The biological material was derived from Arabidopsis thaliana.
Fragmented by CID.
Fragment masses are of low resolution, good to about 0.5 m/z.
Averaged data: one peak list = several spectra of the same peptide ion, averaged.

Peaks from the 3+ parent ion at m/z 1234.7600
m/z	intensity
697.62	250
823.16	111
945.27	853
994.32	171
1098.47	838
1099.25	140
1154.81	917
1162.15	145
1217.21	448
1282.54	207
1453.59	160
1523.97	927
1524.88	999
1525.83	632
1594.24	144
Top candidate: [Dimethyl]-DAPAES[Phospho]DAEEEAEDDDNEGDDSDNESK[Acetyl]S[Phospho]EETK (doubtful); [Dimethyl]-DAPAES[Phospho]DAEEEAEDDDNEGDDSDNES[Phospho]K[Acetyl]SEETK (doubtful); [Dimethyl]-DAPAES[Phospho]DAEEEAEDDDNEGDDS[Phospho]DNESK[Acetyl]SEETK (doubtful); [Dimethyl]-DAPAES[Phospho]DAEEEAEDDDNEGDDSDNESK[Acetyl]SEET[Phospho]K (doubtful)
Too few site-determining ions to place the modification firmly.
Fragment ions (first sequence): {"994.32": "b9"}